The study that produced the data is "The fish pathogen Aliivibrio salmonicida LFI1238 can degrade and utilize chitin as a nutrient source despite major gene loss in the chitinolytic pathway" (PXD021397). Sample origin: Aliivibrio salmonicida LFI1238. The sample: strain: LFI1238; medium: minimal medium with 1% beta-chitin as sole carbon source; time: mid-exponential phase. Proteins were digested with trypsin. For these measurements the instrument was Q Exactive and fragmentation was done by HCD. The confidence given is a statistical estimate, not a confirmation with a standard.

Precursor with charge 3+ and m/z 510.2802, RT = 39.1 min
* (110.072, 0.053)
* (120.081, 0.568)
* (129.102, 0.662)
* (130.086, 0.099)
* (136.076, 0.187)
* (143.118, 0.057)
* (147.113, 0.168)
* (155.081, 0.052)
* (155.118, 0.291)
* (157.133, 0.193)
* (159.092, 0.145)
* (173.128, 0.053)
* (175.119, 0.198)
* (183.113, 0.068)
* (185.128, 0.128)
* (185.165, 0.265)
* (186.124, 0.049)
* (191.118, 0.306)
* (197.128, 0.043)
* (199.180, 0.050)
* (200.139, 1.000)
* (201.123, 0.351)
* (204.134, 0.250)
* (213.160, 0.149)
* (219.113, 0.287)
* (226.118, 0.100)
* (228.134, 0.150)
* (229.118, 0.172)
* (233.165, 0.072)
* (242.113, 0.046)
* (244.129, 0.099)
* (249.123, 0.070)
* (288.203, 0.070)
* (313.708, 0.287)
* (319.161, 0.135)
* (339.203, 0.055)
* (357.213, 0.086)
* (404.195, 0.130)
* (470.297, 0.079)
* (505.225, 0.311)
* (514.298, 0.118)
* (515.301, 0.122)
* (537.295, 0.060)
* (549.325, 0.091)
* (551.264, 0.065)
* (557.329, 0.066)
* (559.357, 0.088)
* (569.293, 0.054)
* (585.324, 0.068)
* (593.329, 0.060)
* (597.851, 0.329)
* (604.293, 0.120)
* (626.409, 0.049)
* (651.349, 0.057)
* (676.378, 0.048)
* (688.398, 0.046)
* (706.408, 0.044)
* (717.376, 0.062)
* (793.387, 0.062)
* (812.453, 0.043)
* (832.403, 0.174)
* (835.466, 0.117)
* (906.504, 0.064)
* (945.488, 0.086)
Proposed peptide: (cam)-GILDKIDLVGEDGK
Confidence in the match: likely, 70%
Competing matches: anything else (long shot, 30%)
Peak labels:
200.14  a2+
129.10  y1-H2O+
505.23  y5+
204.13  y2+
832.40  y8+
147.11  y1+
228.13  b2+
319.16  y3+
604.29  y6+
130.09  y1-NH3+
945.49  y9+
357.21  int LDK
470.30  int ILDK
717.38  y7+
537.30  y10++
651.35  y12++
186.12  y2-H2O+
812.45  b7+